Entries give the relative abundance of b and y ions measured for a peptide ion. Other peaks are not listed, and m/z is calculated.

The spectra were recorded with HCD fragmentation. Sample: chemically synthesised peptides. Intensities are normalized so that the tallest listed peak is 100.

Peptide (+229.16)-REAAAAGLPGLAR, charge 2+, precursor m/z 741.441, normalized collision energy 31
<pre>
	mass=175.12; y=100; id=y1+
	mass=246.16; y=5; id=y2+
	mass=386.27; y=39; id=b1+
	mass=485.29; y=15; id=b8++
	mass=513.31; y=18; id=y5+
	mass=515.31; y=15; id=b2+
	mass=562.32; y=20; id=b10++
	mass=618.87; y=20; id=b11++
	mass=626.40; y=5; id=y6+
	mass=654.39; y=20; id=b12++
	mass=657.39; y=5; id=b4+
	mass=683.42; y=10; id=y7+
	mass=728.43; y=11; id=b5+
	mass=754.46; y=8; id=y8+
	mass=799.46; y=4; id=b6+
	mass=825.49; y=9; id=y9+
	mass=856.48; y=9; id=b7+
	mass=896.53; y=7; id=y10+
	mass=967.57; y=16; id=y11+
	mass=969.57; y=26; id=b8+
	mass=1096.61; y=29; id=y12+
	mass=1236.73; y=7; id=b11+
	mass=1307.76; y=15; id=b12+
</pre>

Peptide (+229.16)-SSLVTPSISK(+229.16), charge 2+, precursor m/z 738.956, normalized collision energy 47
<pre>
	mass=317.20; y=42; id=b1+
	mass=376.28; y=19; id=y1+
	mass=404.23; y=100; id=b2+
	mass=463.31; y=35; id=y2+
	mass=517.32; y=79; id=b3+
	mass=576.39; y=8; id=y3+
	mass=616.39; y=34; id=b4+
	mass=663.42; y=6; id=y4+
	mass=717.43; y=11; id=b5+
	mass=760.48; y=21; id=y5+
	mass=861.52; y=4; id=y6+
	mass=901.52; y=2; id=b7+
	mass=960.59; y=1; id=y7+
</pre>

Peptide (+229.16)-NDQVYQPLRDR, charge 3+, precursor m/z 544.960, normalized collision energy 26
<pre>
	mass=175.12; y=45; id=y1+
	mass=290.15; y=1; id=y2+
	mass=328.70; y=4; id=y5++
	mass=392.72; y=3; id=y6++
	mass=459.24; y=16; id=b2+
	mass=474.26; y=5; id=y7++
	mass=587.30; y=10; id=b3+
	mass=587.82; y=26; id=y9++
	mass=645.33; y=1; id=y10++
	mass=656.38; y=10; id=y5+
	mass=672.37; y=3; id=b9++
	mass=686.37; y=23; id=b4+
	mass=729.88; y=100; id=b10++
	mass=784.44; y=2; id=y6+
	mass=849.43; y=8; id=b5+
	mass=977.49; y=4; id=b6+
</pre>

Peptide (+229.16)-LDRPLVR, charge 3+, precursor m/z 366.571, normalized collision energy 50
<pre>
	mass=175.12; y=100; id=y1+
	mass=242.67; y=2; id=y4++
	mass=274.19; y=23; id=y2+
	mass=307.69; y=4; id=b3++
	mass=320.72; y=2; id=y5++
	mass=343.25; y=20; id=b1+
	mass=356.22; y=2; id=b4++
	mass=378.23; y=1; id=y6++
	mass=387.27; y=21; id=y3+
	mass=458.28; y=29; id=b2+
	mass=484.32; y=25; id=y4+
</pre>

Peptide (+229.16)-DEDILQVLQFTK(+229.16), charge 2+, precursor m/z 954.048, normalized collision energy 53
<pre>
	mass=345.20; y=29; id=b1+
	mass=376.28; y=8; id=y1+
	mass=474.24; y=15; id=b2+
	mass=477.32; y=4; id=y2+
	mass=589.27; y=100; id=b3+
	mass=624.39; y=2; id=y3+
	mass=702.35; y=16; id=b4+
	mass=815.43; y=8; id=b5+
	mass=943.49; y=3; id=b6+
</pre>

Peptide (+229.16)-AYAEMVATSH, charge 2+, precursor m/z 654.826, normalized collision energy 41
<pre>
	mass=156.08; y=98; id=y1+
	mass=243.11; y=31; id=y2+
	mass=301.21; y=21; id=b1+
	mass=344.16; y=6; id=y3+
	mass=415.19; y=4; id=y4+
	mass=464.27; y=21; id=b2+
	mass=514.26; y=1; id=y5+
	mass=535.31; y=21; id=b3+
	mass=664.35; y=100; id=b4+
	mass=795.39; y=67; id=b5+
	mass=894.46; y=22; id=b6+
	mass=965.50; y=9; id=b7+
	mass=1066.54; y=1; id=b8+
</pre>